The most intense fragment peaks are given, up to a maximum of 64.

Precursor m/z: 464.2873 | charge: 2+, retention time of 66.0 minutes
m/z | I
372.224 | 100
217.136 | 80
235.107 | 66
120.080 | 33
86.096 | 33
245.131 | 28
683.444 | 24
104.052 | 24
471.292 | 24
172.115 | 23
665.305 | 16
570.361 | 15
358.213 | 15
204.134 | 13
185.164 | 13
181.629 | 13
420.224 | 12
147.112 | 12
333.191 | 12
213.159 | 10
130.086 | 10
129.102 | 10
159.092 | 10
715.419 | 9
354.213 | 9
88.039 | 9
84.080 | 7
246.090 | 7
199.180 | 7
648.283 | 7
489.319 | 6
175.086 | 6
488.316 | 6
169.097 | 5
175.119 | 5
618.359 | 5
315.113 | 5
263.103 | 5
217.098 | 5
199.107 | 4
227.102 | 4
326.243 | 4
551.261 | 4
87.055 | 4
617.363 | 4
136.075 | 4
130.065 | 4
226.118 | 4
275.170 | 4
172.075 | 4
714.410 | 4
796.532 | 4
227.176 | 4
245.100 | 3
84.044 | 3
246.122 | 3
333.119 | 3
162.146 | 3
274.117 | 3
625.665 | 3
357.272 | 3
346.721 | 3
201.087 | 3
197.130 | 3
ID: MLLVVPAGK (secure, 99%)
Modifications: none; Monoisotopic mass: 926.5623 Da; Error: -2.4 ppm; Bond coverage: 8 of 8; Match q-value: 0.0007; Precursor neutral mass: 926.560 Da; Peptide ends: one end was not made by the enzyme; Order not shown by the fragments: none
Assigned peaks: 147.112 y1 | 204.134 y2 | 275.170 y3 | 372.224 y4 | 471.292 y5 | 570.361 y6 | 683.444 y7 | 796.532 y8 | 245.131 b2 | 358.213 b3 | 129.102 y1-18 | 130.086 y1-17 | 354.213 y4-18 | 217.136 a2 | 169.097 int(PA) | 185.164 int(LV-28) | 197.130 int(VP) | 199.180 int(LL-28) | 213.159 int(LV) | 226.118 int(PAG) | 227.176 int(LL) | 326.243 int(LLV) | 84.080 imm K-17 | 86.096 imm L/I | 104.052 imm M

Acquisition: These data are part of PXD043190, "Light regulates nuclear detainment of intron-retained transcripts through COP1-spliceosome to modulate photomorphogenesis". The sample analysed here came from Arabidopsis thaliana. Sample conditions: genotype: DCS2 overexpression (YFP tag); treatment: immunoprecipitation bait DCS2 (YFP tag). Digest: trypsin. Tandem mass spectra were obtained on Orbitrap Fusion by means of HCD fragmentation.